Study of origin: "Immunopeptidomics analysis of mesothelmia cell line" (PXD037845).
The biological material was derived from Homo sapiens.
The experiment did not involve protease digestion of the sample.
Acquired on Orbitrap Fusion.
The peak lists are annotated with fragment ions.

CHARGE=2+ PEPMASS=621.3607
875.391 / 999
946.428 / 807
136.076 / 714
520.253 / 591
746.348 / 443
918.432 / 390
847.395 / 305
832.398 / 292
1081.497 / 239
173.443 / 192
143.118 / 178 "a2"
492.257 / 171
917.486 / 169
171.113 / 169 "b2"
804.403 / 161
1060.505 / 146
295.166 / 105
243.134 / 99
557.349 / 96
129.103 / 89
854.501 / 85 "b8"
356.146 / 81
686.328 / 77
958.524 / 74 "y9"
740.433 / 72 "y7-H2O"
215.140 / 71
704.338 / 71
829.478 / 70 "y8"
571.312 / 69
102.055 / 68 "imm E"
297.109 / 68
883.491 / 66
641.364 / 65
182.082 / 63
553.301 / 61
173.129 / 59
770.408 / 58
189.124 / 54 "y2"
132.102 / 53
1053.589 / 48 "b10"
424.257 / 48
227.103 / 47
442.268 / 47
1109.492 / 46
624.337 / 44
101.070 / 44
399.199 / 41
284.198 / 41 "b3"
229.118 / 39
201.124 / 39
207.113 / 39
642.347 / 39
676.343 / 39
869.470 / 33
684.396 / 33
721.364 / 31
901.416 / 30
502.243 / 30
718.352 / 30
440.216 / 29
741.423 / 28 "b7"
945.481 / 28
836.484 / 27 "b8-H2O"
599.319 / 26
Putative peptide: AVIEAEKIAQVA [90%]
Mods: none | Theoretical neutral mass: 1240.7027 Da | Precursor mass error: +3.3 ppm | Bond coverage: 6 of 11 | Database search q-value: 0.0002 | Species: Homo sapiens | Precursor neutral mass: 1240.707 Da | Order not shown by the fragments: A1-V2, A5-K7, A9-Q10, V11-A12
Another precursor seems to contribute: REAYPEEAYI [z=2] - y1 132.102, y2 295.166, b4 520.253, b6 746.348, b7 875.391, b8 946.428, b9 1109.492